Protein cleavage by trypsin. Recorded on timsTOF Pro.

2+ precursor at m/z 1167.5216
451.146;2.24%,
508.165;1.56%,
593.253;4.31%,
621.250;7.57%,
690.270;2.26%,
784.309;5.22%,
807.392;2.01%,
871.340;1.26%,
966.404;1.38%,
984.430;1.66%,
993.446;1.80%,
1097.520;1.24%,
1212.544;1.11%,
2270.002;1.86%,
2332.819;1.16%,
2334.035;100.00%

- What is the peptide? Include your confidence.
  YGDDGIYSIIDEGEGIM(+15.99)EVDK
Confidence in the match: 0.99

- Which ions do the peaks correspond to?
  807.392 -> y_7+; 993.446 -> y_9+; 451.146 -> b_4+; 508.165 -> b_5+; 621.250 -> b_6+; 784.309 -> b_7+; 871.340 -> b_8+; 984.430 -> b_9+; 1097.520 -> b_10+; 1212.544 -> b_11+; 966.404 -> b_9-H2O+; 593.253 -> a_6+; 2334.035 -> parent+

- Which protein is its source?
  Carboxypeptidase S (CPS1, P27614), residues 258 to 278.

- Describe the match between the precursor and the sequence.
  Calc. m/z 1167.5201, error +1.3 ppm.

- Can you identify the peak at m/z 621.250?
  Ion b_6+ is the peak at m/z 621.250: the first 6 residues (YGDDGI), charge 1+.